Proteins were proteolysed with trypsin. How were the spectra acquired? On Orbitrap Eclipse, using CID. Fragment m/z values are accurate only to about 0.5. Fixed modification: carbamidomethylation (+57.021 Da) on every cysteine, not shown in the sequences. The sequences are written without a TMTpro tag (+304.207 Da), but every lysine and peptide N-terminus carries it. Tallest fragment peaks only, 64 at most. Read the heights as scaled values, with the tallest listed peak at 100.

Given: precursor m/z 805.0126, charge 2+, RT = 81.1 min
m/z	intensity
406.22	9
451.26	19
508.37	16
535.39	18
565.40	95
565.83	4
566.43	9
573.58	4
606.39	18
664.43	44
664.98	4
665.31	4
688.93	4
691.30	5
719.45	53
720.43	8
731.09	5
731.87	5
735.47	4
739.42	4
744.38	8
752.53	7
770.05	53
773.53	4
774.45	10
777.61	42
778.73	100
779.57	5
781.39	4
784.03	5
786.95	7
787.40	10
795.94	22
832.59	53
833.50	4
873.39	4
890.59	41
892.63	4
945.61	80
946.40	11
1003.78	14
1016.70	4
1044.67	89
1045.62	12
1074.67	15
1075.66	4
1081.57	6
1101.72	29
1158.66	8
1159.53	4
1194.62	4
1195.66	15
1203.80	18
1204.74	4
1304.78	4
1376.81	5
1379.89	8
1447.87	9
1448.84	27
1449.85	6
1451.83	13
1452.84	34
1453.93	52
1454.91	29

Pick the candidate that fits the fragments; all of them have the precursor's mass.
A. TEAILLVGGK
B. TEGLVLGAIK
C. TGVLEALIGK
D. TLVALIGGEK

Choice A (TEAILLVGGK).

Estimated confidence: secure
Ions assigned: 451.26: y1; 508.37: y2; 565.40: y3; 664.43: y4; 777.61: y5; 890.59: y6; 1003.78: y7; 1074.67: y8; 1203.80: y9; 406.22: b1; 535.39: b2; 606.39: b3; 719.45: b4; 832.59: b5; 945.61: b6; 1044.67: b7; 1101.72: b8; 1158.66: b9; 1016.70: a7; 795.94: p-H2O^2; 720.43: b4 iso1; 833.50: b5 iso1; 1045.62: b7 iso1; 1075.66: y8 iso1; 1159.53: b9 iso1; 1204.74: y9 iso1